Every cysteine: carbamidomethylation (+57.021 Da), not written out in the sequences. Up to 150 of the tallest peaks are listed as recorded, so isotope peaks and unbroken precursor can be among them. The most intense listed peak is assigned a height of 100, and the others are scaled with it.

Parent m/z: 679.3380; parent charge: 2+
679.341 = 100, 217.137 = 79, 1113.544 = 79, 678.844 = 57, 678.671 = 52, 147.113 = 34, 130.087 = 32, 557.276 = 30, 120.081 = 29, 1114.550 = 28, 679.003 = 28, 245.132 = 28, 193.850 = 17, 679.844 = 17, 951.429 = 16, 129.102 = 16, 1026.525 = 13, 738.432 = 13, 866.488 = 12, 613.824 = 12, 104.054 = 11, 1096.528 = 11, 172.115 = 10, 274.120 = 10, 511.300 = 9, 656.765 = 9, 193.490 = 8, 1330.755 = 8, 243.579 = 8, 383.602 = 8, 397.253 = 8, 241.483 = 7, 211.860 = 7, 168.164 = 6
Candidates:
1. MLSCQNLNHLK | 99%
Precursor error: -2.0 ppm
Intensity explained: 65%
Source protein: Ceruloplasmin (CP, P00450)
Organism: Homo sapiens
Precursor neutral mass: 1356.661 Da
Order taken from the database: N6-L7, H9-L10
Peaks accounted for: imm M (104.05), y(1)-H2O (129.10), y(1)-NH3 (130.09), y(1) (147.11), a(2) (217.14), b(2) (245.13), y(3) (397.25), y(4) (511.30), y(9)^2+ (557.28), y(10)^2+ (613.82), parent^2+ (679.34), parent^2+ 13C (679.84), y(6) (738.43), y(7) (866.49), y(8) (1026.53), y(9)-NH3 (1096.53), y(9) (1113.54), y(9) 13C (1114.55)

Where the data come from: Sample species: Homo sapiens. Peptides were fragmented with HCD.